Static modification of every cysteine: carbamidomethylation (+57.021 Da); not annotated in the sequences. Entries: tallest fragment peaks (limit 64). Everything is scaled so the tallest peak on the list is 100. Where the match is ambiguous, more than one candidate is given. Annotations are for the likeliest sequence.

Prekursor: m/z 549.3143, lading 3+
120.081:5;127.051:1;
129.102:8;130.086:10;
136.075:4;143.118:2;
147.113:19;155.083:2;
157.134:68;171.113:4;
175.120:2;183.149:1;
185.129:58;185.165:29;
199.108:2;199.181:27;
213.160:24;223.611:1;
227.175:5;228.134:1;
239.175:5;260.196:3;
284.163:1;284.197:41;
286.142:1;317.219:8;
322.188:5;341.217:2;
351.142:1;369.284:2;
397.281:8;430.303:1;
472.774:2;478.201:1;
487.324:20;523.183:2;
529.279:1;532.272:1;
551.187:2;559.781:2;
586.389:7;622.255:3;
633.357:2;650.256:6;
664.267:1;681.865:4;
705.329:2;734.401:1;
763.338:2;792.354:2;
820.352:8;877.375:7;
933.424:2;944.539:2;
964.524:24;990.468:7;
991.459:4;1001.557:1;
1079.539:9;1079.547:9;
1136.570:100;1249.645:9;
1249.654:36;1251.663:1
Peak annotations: y1 +K = 147.113; y2 +I = 260.196; y3 +G = 317.219; y4 +L = 430.303; y5 +G = 487.324; y6 +V = 586.389; y10 = 964.524; y11 +D = 1079.547; y12 +G = 1136.570; y13 +I = 1249.654; b2 +AI = 185.129; b3 +V = 284.197; b4 +L = 397.281; y1-H2O = 129.102; y1-NH3 = 130.086; y12-H2O²⁺ = 559.781; a2 = 157.134; a4 = 369.284; internal-IG-CO = 143.118; internal-IG = 171.113; internal-IV-CO = 185.165; internal-LI-CO = 199.181; internal-IV = 213.160; internal-LI = 227.175; internal-GLG = 228.134; internal-IGD = 286.142; internal-GLGI = 341.217
What it could be:
1. AIVLIGDSN[-17.0265]GHVGLGIK (prob. 70%)
2. anything else (prob. 30%)

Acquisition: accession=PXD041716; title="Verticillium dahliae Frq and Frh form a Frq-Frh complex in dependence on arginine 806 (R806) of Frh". Taxonomy: Verticillium dahliae JR2. The sample: strain: JR2; material: mycelium; medium: simulated xylem medium; time: 2 days; extract: GFP pull-down eluate. Proteins were subjected to digestion with trypsin. Data were collected on Q Exactive HF. Charge deconvolution was applied to those fragments whose charge was readable.